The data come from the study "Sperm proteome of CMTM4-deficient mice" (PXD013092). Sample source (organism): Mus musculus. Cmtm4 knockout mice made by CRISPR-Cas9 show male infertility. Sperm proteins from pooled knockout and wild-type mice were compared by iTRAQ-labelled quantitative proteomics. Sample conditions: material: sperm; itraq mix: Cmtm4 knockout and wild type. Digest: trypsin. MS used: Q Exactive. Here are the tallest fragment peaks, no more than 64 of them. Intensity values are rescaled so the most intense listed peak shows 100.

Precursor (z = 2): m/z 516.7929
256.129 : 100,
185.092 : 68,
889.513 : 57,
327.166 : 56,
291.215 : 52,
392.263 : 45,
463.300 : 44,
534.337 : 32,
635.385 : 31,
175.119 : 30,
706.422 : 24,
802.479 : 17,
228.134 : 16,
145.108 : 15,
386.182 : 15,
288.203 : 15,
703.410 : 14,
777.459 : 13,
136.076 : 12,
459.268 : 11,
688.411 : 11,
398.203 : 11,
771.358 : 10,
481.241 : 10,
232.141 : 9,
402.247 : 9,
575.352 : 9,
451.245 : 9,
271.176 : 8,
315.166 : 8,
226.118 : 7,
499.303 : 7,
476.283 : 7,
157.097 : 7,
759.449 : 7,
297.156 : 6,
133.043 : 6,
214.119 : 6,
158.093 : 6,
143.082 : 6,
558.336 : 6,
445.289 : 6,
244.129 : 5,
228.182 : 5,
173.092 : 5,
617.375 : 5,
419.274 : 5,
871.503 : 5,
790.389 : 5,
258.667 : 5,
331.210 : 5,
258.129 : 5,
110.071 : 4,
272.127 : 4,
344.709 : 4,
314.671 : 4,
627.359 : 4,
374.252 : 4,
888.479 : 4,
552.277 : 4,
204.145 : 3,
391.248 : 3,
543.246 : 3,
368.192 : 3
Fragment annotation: 291.22 -> y1 +K(itraq4) | 392.26 -> y2 +T | 463.30 -> y3 +A | 534.34 -> y4 +A | 635.39 -> y5 +T | 706.42 -> y6 +A | 777.46 -> y7 +A | 185.09 -> b2 +(ac)-AA | 256.13 -> b3 +A | 327.17 -> b4 +A | 398.20 -> b5 +A | 374.25 -> y2-H2O | 445.29 -> y3-H2O | 617.38 -> y5-H2O | 688.41 -> y6-H2O | 344.71 -> y6-H2O++ | 759.45 -> y7-H2O | 481.24 -> b6-H2O | 552.28 -> b7-H2O | 157.10 -> a2 | 228.13 -> a3 | 143.08 -> internal-AA | 173.09 -> internal-AT | 214.12 -> internal-AAA | 226.12 -> internal-AAT-H2O | 244.13 -> internal-AAT | 315.17 -> internal-AAAT | 145.11 -> tag ion
Best match: (ac)-AAAAATAATK(itraq4)
Conf.: 99%
Modifications: acetylation on the N-terminus and an iTRAQ 4-plex tag on K10 | Formula: C41[13C]3H77N12[15N]O15 | Calculated monoisotopic mass: 1031.5733 Da | Mass error: -2.0 ppm | Intensity explained: 64% | Bond coverage: 8 of 9 | Source protein: Very-long-chain (3R)-3-hydroxyacyl-CoA dehydratase 2 (Hacd2, Q9D3B1) | Residues: 2-11 | Neutral mass: 1031.571 Da | Order taken from the database: A1-A2